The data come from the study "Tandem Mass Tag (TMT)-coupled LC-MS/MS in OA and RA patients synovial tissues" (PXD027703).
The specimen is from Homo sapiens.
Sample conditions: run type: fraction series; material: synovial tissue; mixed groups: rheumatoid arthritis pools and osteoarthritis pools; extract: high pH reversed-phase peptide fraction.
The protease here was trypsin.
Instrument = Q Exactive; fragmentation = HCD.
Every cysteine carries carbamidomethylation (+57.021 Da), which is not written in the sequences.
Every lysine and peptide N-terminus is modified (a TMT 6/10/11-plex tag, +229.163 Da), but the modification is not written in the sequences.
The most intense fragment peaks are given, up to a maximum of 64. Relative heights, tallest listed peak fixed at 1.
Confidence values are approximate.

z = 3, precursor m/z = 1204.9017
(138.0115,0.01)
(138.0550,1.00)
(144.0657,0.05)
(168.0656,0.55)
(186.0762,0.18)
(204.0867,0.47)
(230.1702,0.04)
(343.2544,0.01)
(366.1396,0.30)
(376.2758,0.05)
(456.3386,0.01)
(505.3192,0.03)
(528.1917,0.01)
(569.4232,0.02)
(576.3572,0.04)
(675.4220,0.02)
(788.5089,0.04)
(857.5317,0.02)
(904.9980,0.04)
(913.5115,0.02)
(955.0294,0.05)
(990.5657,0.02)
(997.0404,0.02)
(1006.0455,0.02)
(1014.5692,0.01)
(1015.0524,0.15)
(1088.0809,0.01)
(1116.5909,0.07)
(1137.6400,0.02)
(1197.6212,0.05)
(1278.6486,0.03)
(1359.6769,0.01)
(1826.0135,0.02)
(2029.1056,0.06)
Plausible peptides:
* NMTLFSDLVAEK, glycosylated (about 1785 Da of glycan, composition uncertain), taking the precursor as the M+2 isotope peak - strong, 90%
Precursor neutral mass: 3611.683 Da
Fragment assignments: 376.2758 = y1, 505.3192 = y2, 576.3572 = y3, 675.4220 = y4, 788.5089 = y5, 990.5657 = y7, 1137.6400 = y8, 138.0550 = ox HexNAc fragment, 144.0657 = ox HexNAc fragment, 168.0656 = ox HexNAc-2H2O, 186.0762 = ox HexNAc-H2O, 204.0867 = ox HexNAc, 366.1396 = ox HexHexNAc, 528.1917 = ox Hex2HexNAc, 913.5115 = Y0++, 1015.0524 = Y1++, 1116.5909 = Y2++, 1197.6212 = Y3++, 1278.6486 = Y4++, 1359.6769 = Y5++, 1826.0135 = Y0, 2029.1056 = Y1, 230.1702 = cleaved tag